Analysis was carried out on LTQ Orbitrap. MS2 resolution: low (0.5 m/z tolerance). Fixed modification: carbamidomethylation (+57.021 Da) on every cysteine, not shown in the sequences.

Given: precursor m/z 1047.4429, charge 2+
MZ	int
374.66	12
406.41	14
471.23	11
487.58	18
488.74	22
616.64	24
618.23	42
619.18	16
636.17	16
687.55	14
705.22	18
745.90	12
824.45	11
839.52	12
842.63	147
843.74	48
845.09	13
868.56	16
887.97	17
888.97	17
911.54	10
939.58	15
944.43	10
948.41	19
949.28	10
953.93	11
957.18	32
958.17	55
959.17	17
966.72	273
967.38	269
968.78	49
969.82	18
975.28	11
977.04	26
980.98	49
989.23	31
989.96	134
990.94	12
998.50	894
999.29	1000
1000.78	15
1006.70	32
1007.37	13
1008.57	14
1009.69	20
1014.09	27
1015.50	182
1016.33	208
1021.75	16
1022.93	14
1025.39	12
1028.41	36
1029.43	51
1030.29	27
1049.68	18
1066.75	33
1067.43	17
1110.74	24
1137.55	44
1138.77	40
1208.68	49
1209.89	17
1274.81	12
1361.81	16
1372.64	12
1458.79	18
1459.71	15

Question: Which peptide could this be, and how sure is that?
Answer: (ac)-M(ox)ESTESYAAGS(ph)PEELAKR
Match confidence: very high, 99%

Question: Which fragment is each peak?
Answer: 616.64 y5 | 842.63 y7 | 1066.75 y9 | 1137.55 y10 | 1208.68 y11 | 957.18 b8 | 1028.41 b9 | 968.78 y9-H3PO4 | 1110.74 y11-H3PO4 | 618.23 b5-H2O | 998.50 prec-H3PO4^2 | 619.18 b5-H2O+i | 843.74 y7+i | 969.82 y9-H3PO4+i

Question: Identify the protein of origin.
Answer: Protein BTR1 (BTR1, Q9LZ82), residues 1 to 18.

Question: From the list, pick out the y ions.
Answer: y5, y7, y9, y10 and y11.